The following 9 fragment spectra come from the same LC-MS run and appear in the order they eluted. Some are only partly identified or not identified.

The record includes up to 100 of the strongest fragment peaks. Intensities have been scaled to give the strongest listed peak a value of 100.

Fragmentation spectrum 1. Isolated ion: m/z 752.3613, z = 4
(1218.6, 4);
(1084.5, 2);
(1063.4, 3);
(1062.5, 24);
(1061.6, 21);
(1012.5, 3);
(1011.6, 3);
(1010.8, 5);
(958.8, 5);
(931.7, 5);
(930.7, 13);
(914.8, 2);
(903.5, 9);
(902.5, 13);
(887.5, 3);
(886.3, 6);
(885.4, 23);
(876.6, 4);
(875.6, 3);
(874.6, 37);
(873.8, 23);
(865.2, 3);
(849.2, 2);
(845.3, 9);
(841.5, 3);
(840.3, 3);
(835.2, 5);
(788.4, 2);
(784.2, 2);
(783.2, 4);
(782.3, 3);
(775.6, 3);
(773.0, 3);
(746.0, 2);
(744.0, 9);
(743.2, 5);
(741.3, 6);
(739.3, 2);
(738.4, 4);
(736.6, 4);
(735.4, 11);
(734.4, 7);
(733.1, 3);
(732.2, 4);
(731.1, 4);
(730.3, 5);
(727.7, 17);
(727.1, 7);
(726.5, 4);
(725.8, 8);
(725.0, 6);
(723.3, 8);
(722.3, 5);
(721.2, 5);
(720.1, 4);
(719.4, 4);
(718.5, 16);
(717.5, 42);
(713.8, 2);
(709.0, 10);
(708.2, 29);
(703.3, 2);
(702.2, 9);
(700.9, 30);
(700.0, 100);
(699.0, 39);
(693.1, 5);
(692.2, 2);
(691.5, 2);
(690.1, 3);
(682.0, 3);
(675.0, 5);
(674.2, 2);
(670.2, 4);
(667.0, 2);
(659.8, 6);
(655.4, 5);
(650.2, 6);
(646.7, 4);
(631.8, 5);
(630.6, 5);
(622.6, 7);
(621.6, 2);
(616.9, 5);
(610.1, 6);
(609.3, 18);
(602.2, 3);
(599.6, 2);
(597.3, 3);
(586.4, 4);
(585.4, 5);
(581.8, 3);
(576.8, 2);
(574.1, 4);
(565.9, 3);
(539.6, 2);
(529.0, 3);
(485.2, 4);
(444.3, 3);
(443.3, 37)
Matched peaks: y8²⁺ at 443.3; b6 at 597.3; b14-H2O²⁺ at 699.0; b14²⁺ or b21³⁺ at 708.2; y16²⁺ at 845.3; y17²⁺ at 873.8; y8 at 885.4; y8 M+1 at 886.3; y18²⁺ at 930.7; b21²⁺ at 1061.6
ID: (+57.02)-ASGKPVAATM(+15.99)C(+57.02)IGPEGDLHGVPPGEC(+57.02)AVR
How sure: 40%
Lower-ranked matches: ASGK(+57.02)PVAATM(+15.99)C(+57.02)IGPEGDLHGVPPGEC(+57.02)AVR - 5%; something else - 55%

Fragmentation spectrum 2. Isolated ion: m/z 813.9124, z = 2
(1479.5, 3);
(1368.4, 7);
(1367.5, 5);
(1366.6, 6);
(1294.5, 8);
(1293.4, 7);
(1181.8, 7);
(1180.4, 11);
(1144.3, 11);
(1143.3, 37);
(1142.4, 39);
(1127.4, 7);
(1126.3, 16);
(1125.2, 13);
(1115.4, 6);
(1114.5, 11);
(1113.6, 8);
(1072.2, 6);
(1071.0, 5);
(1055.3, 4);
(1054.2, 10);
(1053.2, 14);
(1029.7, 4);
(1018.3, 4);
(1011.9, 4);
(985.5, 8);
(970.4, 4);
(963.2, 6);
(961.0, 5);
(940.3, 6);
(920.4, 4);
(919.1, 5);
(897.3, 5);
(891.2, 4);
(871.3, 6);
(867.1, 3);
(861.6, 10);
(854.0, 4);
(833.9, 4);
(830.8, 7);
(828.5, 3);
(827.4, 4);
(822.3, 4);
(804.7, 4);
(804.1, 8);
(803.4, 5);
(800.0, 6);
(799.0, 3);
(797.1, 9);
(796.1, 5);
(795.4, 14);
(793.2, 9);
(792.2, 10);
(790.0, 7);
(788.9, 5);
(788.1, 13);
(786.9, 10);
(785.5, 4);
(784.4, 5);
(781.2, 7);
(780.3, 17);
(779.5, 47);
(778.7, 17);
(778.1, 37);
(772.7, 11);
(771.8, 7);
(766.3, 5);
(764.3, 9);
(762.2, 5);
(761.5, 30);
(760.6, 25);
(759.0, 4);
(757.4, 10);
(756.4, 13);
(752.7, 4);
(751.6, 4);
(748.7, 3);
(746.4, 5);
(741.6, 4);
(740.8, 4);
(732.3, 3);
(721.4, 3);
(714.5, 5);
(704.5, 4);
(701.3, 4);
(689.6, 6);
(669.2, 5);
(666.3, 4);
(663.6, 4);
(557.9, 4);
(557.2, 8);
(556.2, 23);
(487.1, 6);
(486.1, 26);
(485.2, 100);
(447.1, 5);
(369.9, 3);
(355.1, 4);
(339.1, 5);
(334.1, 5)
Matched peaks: b2 at 334.1; b3 at 447.1; y4 at 485.2; y4 M+1 at 486.1; y5 at 556.2; y5 M+1 at 557.2; y6 at 669.2; y7 at 756.4; b6 at 871.3; b7-H2O at 940.3; b9 at 1142.4; y10 at 1180.4; b11 at 1367.5
ID: (+57.02)-FELTC(+57.02)YSLAPQIK
How sure: 90%
Theoretical neutral mass: 1625.8123 Da; Precursor error: -1.3 ppm; Order not fixed by the main ion series: F1-E2, T4-Y6, P10-Q11, I12-K13

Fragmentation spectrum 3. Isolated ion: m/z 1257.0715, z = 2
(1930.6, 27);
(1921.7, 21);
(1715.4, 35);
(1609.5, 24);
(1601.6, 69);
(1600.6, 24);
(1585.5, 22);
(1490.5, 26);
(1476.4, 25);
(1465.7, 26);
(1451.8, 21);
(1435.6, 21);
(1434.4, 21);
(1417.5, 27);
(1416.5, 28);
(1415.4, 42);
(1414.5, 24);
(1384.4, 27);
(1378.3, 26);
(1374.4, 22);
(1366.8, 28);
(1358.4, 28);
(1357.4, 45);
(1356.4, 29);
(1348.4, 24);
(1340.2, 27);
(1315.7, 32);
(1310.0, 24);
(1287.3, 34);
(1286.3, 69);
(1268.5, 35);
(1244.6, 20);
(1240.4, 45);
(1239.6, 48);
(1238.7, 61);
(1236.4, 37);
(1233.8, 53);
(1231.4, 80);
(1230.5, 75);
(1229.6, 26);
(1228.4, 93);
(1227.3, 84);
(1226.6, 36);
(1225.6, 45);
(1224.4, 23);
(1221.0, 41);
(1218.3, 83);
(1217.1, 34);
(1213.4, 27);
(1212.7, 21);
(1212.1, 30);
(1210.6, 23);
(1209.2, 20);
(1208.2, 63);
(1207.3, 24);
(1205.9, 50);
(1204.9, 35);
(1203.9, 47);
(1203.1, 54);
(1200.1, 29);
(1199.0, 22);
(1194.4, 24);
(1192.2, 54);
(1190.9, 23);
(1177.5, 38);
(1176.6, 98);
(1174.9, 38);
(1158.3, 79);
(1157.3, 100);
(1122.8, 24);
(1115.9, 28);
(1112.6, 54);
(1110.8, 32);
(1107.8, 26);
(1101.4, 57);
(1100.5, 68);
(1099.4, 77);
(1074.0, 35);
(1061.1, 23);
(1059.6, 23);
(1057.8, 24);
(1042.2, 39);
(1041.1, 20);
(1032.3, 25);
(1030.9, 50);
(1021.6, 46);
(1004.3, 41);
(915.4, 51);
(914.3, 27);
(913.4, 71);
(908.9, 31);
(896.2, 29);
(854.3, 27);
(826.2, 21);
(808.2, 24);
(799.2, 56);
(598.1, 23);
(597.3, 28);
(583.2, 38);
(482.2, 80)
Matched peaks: no ion series assigned
ID: not identified

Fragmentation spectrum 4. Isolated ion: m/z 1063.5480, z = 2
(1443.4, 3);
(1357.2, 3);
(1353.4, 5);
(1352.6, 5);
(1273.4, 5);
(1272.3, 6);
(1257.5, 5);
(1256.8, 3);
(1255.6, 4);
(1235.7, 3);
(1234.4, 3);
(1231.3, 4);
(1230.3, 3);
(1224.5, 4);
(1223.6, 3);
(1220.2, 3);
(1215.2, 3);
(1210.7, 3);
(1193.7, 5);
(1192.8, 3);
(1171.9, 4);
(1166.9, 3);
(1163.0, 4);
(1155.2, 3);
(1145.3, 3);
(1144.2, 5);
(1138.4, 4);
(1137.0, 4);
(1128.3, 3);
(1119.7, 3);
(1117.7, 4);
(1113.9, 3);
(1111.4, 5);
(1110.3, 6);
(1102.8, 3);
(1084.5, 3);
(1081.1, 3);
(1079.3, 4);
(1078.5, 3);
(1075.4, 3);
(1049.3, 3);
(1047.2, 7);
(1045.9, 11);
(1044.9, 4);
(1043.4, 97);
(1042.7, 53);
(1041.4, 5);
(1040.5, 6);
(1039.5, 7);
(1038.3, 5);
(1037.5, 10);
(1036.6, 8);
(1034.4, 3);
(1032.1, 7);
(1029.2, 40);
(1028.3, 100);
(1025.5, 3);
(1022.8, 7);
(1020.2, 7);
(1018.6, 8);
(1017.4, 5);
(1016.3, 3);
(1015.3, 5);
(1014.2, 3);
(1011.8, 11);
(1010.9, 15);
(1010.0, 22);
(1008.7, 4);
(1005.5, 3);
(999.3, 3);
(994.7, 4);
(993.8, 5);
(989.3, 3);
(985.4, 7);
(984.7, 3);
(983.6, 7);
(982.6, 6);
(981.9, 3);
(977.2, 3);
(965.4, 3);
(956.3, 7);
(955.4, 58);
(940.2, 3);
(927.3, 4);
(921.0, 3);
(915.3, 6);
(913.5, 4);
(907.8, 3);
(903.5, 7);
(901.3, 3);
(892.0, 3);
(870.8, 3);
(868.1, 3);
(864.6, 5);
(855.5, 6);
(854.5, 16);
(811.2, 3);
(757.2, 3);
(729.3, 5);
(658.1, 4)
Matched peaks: y8 at 854.5; y8 M+1 at 855.5; b8 at 903.5; y9 at 982.6; b11-NH3 at 1255.6
ID: (+57.02)-GC(+57.02)TGDLLEIQQPVDLAALR
How sure: 30%
Lower-ranked matches: something else - 70%

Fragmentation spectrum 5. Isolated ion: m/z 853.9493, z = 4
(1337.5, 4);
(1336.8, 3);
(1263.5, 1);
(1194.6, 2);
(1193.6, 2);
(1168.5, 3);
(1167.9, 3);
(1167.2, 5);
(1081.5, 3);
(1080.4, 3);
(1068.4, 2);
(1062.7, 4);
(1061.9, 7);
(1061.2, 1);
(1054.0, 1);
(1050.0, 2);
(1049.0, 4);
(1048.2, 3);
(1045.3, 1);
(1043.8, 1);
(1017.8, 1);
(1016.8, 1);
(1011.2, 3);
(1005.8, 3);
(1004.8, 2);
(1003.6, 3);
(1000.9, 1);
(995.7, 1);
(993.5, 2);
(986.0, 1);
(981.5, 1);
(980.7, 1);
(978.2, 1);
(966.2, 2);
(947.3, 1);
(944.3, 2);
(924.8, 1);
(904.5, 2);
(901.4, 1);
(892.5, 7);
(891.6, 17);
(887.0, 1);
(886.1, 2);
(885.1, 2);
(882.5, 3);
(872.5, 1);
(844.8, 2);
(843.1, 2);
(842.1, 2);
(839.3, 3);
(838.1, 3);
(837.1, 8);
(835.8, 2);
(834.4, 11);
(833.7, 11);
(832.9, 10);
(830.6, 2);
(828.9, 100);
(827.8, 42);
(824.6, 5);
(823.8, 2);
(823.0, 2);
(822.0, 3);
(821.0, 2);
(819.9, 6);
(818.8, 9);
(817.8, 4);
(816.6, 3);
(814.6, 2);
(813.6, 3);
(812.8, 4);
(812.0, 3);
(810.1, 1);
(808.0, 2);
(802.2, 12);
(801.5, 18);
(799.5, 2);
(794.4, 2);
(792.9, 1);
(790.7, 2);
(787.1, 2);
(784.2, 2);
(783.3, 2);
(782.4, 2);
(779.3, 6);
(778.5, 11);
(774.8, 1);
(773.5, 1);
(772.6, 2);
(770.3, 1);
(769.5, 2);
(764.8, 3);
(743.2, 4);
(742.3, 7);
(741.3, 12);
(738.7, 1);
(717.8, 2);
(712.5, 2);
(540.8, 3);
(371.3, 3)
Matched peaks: no ion series assigned
ID: no reliable match

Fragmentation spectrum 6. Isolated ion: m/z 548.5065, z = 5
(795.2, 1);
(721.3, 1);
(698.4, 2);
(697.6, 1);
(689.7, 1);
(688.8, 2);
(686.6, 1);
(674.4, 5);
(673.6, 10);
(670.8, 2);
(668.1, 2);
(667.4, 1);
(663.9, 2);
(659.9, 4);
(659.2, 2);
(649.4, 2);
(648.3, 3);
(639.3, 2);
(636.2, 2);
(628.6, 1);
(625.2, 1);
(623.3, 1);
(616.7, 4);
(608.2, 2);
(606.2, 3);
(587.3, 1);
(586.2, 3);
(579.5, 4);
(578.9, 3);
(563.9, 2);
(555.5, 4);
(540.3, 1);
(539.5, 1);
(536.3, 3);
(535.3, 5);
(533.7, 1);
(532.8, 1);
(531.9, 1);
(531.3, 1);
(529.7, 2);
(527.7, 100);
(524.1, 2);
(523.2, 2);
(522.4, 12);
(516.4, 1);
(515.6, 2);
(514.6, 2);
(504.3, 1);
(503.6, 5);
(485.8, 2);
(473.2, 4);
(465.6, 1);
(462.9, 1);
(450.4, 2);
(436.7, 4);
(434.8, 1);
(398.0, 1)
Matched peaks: y9²⁺ at 522.4; b13²⁺ at 663.9
ID: IVAPELYIAVGISGAIQH(+57.02)LAGMKDSK
How sure: 25%
Lower-ranked matches: IVAPELYIAVGISGAIQHLAGMKD(+57.02)SK - 5%; something else - 70%

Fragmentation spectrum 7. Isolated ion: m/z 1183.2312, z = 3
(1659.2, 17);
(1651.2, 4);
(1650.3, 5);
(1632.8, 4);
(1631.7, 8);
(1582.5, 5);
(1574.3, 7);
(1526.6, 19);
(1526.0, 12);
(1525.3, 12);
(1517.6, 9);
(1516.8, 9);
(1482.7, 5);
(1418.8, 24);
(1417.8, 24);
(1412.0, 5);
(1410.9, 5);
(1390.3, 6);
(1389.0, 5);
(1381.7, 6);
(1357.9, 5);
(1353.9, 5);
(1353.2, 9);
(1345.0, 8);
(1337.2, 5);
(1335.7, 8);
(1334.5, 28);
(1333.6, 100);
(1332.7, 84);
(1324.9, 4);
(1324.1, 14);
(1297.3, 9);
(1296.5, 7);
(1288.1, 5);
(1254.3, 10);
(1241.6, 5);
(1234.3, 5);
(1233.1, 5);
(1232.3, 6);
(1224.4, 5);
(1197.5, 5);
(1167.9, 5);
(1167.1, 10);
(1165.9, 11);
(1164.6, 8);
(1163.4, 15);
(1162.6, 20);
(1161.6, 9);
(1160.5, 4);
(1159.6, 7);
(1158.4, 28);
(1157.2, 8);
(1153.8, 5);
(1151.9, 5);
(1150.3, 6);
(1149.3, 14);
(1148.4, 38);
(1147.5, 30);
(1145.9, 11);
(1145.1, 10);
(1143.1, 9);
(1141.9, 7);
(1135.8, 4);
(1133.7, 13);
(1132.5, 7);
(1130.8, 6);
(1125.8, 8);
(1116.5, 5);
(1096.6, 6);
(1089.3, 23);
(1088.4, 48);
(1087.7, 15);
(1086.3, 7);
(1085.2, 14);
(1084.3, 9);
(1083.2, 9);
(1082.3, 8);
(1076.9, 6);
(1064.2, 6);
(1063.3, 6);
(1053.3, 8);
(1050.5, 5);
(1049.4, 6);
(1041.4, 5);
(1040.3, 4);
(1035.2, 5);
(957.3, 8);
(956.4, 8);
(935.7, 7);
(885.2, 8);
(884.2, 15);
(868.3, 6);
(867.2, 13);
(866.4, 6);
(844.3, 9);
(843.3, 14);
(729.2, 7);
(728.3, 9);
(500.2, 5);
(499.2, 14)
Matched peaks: y5 at 499.2; y5 M+1 at 500.2; y7 at 728.3; y8 at 843.3; y8 M+1 at 844.3; b9-H2O at 866.4; b9-NH3 or y15²⁺ at 867.2; b9 at 884.2; b9 M+1 at 885.2; y9 at 956.4; y10 at 1084.3; y31³⁺ at 1145.1; y20²⁺ at 1147.5; y11 at 1197.5; b12 at 1254.3; b23²⁺ at 1296.5; y23²⁺ at 1332.7; b13-H2O at 1333.6; b13-H2O M+1 at 1334.5; b24²⁺ at 1353.2; y24²⁺ at 1389.0; y25²⁺ at 1417.8; b27²⁺ at 1525.3; y27²⁺ at 1526.0; y29²⁺ at 1631.7; b30²⁺ at 1659.2
ID: N(+0.98)GNPNSEGLPSWPVLDHDEQYLQLDTQPAVGR
How sure: 60%
Lower-ranked matches: NGNPN(+0.98)SEGLPSWPVLDHDEQYLQLDTQPAVGR - 15%; NGN(+0.98)PNSEGLPSWPVLDHDEQYLQLDTQPAVGR - 10%; something else - 15%

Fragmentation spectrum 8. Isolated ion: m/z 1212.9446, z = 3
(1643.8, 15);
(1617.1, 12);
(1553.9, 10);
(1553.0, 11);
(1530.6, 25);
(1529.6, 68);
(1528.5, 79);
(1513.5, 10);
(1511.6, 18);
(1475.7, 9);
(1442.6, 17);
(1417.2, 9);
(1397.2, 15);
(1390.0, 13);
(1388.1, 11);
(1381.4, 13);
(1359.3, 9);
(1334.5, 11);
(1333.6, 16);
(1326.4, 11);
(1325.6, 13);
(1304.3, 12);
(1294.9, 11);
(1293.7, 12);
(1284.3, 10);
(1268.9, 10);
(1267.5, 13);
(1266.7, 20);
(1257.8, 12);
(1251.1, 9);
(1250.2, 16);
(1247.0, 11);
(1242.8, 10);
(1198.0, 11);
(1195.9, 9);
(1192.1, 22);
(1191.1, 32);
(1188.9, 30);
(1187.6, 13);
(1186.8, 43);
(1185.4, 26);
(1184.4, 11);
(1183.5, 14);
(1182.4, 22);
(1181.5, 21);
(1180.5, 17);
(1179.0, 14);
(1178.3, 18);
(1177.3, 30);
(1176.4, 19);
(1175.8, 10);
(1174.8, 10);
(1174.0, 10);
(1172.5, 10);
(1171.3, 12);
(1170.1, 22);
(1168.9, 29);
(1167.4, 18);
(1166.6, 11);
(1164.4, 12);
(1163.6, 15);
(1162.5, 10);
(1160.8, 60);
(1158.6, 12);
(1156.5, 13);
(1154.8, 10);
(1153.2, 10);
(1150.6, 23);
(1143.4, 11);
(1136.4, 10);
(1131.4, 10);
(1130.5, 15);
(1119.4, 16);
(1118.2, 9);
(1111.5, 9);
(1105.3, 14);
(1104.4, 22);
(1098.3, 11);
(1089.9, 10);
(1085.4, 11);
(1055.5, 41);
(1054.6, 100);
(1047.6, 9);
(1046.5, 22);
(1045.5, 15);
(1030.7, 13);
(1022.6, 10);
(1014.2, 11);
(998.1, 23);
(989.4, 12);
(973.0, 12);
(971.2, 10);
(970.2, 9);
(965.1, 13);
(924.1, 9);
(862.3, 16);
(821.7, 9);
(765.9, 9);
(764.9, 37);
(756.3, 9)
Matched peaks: y14²⁺ at 764.9; y8 at 862.3; b17²⁺ at 998.1; b18²⁺ at 1054.6; y10 at 1104.4; y10 M+1 at 1105.3; y20²⁺ at 1150.6; b10 at 1166.6; b22²⁺ at 1266.7; y14 at 1528.5; y14 M+1 at 1529.6; b28²⁺ at 1553.0; b29²⁺ at 1617.1
ID: LHMVNFVEPVGLNYSM(+15.99)FIPTLLNQGTTAQQEK via the M+1 peak
How sure: 55%
Lower-ranked matches: LHM(+15.99)VNFVEPVGLNYSMFIPTLLNQGTTAQQEK via the M+1 peak - 20%; something else - 25%

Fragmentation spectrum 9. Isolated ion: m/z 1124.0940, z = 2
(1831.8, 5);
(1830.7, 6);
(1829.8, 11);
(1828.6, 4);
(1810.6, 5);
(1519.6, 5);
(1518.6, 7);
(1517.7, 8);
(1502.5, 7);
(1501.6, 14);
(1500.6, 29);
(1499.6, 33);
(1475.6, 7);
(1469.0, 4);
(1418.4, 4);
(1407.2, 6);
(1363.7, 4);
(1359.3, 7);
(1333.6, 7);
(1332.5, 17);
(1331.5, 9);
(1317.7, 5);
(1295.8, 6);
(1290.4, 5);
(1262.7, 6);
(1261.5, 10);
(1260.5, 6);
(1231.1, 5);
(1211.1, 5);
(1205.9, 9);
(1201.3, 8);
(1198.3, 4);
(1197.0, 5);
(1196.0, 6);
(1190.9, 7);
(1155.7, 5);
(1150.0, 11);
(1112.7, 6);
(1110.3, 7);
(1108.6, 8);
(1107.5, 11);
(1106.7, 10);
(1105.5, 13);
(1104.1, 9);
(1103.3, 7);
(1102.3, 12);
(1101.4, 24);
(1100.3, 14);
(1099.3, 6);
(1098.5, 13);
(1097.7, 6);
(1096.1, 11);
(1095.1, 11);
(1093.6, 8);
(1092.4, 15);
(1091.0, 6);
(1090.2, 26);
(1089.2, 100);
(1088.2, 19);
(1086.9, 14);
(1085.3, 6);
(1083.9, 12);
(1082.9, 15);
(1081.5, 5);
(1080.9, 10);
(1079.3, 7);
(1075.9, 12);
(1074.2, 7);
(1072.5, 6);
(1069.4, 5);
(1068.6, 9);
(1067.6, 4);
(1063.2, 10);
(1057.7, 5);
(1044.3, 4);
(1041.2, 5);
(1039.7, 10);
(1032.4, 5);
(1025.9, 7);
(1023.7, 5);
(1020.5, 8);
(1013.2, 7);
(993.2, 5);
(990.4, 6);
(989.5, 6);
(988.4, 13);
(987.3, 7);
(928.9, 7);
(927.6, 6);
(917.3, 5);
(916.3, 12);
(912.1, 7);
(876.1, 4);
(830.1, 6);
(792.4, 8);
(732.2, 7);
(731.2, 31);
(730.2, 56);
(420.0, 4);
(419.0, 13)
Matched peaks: y4 at 419.0; y4 M+1 at 420.0; y7 at 730.2; y7 M+1 at 731.2; b8 at 876.1; y9 at 916.3; y9 M+1 at 917.3; y10 at 987.3; y11 at 1100.3; b12 at 1260.5; b13 at 1331.5; b14 at 1418.4; b15-H2O at 1499.6; b15-H2O M+1 at 1500.6; b15 at 1517.7; b15 M+1 at 1518.6
ID: (+57.02)-GVDIYTGLLSALASVPTLPSES
How sure: 40%
Lower-ranked matches: something else - 60%

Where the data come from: Conditions of this sample: material: liver. Digestion of the proteins employed trypsin. The spectra were recorded with CID fragmentation. Fragments were measured at unit resolution, so match them within 0.5 m/z.